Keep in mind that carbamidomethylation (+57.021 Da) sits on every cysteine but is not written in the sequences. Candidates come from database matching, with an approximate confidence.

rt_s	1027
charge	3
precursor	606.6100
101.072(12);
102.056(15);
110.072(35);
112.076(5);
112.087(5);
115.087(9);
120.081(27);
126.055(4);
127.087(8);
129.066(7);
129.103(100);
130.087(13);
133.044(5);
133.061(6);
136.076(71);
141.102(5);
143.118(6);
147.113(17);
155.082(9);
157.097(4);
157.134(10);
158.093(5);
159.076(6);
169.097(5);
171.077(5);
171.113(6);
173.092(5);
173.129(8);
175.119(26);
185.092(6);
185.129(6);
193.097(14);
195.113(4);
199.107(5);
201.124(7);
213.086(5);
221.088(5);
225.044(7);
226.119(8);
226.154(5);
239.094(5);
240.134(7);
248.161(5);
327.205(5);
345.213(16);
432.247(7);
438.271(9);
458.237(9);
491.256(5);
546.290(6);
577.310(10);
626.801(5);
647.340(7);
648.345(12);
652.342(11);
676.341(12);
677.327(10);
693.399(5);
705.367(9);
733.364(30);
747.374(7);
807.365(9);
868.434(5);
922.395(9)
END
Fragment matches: 147.113 = y(1); 248.161 = y(2); 345.213 = y(3); 432.247 = y(4); 546.290 = y(5); 647.340 = y(6); 807.365 = y(7); 922.395 = y(8); 458.237 = b(4); 676.341 = b(6); 733.364 = b(7); 129.103 = y(1)-H2O; 130.087 = y(1)-NH3; 327.205 = y(3)-H2O; 648.345 = a(6); 705.367 = a(7); 102.056 = Imm-E; 112.087 = Imm-R-NH3; 120.081 = Imm-F; 133.044 = Imm-C(cam); 136.076 = Imm-Y
First choice: RAETFAGYDCTNSPTK - 0.99
Calculated mass: 1816.8050 Da
Precursor error: +1.7 ppm
Protein: Rho guanine nucleotide exchange factor 18 (ARHGEF18, Q6ZSZ5)
Residues the ladder does not order: R1-T4, F5-A6

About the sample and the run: Material from Homo sapiens was analysed. Recorded for this sample: material: peripheral blood mononuclear cells; treatment: inflammatory stimulation; extract: nuclear proteins; method: Q Exactive LC-MS/MS. Enzyme used for proteolysis: trypsin. The data were collected using HCD fragmentation.